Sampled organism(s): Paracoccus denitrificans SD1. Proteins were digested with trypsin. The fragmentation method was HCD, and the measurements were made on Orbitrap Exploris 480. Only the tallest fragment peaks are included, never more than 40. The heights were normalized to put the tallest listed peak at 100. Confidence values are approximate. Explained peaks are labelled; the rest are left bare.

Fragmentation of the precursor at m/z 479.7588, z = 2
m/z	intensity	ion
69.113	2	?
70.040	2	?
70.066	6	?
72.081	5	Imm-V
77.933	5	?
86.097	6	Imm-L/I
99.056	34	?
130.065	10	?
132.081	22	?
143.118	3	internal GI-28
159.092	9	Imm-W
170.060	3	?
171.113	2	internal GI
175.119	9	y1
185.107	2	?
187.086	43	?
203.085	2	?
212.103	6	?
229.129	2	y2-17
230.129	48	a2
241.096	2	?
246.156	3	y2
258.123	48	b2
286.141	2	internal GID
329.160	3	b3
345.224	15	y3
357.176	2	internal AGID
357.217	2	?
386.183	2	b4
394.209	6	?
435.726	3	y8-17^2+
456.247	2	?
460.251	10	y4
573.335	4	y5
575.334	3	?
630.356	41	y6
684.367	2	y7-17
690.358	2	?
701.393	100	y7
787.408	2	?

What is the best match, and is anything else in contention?
AWAGIDVAR
Posterior probability: 99%

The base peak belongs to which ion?
The ion y7 accounts for m/z 701.393: the last 7 residues (AGIDVAR), charge 1+.

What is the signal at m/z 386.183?
The peak at m/z 386.183 is assigned to b4, which represents the first 4 residues (AWAG), charge 1+.